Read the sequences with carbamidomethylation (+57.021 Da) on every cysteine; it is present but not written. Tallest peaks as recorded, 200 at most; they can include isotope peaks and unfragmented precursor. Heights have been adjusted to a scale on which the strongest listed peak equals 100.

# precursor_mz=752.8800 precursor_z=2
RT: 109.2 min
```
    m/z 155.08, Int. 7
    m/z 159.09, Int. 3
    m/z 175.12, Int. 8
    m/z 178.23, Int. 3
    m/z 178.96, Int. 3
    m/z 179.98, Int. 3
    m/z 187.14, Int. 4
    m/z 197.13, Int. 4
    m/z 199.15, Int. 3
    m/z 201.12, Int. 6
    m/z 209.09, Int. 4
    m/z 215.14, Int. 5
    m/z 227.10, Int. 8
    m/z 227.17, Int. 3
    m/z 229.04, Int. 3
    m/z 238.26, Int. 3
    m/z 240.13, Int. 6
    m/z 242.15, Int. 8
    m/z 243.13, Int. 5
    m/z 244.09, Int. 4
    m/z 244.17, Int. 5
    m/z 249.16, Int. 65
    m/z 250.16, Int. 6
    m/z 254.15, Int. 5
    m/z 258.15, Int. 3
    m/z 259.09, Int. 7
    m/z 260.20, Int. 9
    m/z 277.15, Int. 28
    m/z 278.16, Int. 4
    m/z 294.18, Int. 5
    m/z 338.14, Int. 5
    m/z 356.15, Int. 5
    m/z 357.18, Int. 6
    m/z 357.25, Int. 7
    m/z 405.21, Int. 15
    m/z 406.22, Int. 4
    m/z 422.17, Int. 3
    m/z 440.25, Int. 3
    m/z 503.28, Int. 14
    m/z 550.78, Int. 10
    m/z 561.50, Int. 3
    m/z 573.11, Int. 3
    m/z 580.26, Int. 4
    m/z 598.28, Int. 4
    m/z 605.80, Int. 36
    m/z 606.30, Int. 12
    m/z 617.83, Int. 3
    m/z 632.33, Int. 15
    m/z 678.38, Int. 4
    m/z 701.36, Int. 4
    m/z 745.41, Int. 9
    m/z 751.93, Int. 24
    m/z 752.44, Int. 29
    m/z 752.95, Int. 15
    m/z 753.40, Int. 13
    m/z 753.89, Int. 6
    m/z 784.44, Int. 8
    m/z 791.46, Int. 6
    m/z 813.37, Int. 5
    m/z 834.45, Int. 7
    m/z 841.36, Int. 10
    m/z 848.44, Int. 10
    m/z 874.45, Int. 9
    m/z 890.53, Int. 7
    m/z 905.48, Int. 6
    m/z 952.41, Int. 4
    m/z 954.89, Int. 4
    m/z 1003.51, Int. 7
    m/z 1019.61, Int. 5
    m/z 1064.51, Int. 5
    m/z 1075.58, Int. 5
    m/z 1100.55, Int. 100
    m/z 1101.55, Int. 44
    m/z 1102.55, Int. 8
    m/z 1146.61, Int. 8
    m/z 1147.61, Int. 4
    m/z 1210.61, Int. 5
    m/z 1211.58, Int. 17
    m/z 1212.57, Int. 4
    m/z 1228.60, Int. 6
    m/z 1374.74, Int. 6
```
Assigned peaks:
209.09,int(PE-H2O)
215.14,int(EI-CO)
227.10,int(PE)
242.15,int(IQ)
243.13,int(EI)
244.09,int(EN)
249.16,a2+
250.16,a2+ 13C
259.09,int(EE)
260.20,y2+
277.15,b2+
278.16,b2+ 13C
338.14,int(PEE-H2O)
356.15,int(PEE)
357.18,int(IEN)
405.21,b3+
406.22,b3+ 13C
503.28,y4+
550.78,y9++
605.80,y10-H2O++
606.30,y10-H2O++ 13C
632.33,y5+
745.41,y6+
874.45,y7+
1100.55,y9+
1101.55,y9+ 13C
1102.55,y9+ 13C2
1210.61,y10-H2O+
1211.58,y10-NH3+
1228.60,y10+
Top hit: YIQPEEIENEIK
Posterior probability: 99%
Elemental formula: C67H105N15O24
Precursor mass error: -0.2 ppm
Intensity explained: 60%
Source protein: HTH cro/C1-type domain-containing protein (aq_1018, O67131)
Position in protein: 109-120
Protein's organism: Aquifex aeolicus
Residues whose order the peaks leave open: Y1-I2, P4-E5, N9-E10, I11-K12
Further peaks fit a co-eluting peptide: KENIQVLFSSPLK, 2+, precursor 751.93. Ions: b2+ 258.15, y3+ 357.25, y6+ 678.38, y7+ 791.46, y8+ 890.53, b10+ 1146.61

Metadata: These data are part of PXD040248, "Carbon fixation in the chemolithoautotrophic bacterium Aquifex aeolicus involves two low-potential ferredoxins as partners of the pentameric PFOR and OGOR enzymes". organism=Aquifex aeolicus. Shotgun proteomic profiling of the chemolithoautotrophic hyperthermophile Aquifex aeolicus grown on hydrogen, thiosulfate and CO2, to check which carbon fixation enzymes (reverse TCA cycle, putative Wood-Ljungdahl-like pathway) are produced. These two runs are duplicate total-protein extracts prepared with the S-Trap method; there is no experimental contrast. Experimental condition: strain: VF5; material: cells; medium: SME mineral medium with thiosulfate under H2/CO2; time: late exponential phase; extract: total protein extract (5% SDS), S-Trap digestion. Digestion: trypsin. MS instrument: Q Exactive | fragmentation: HCD.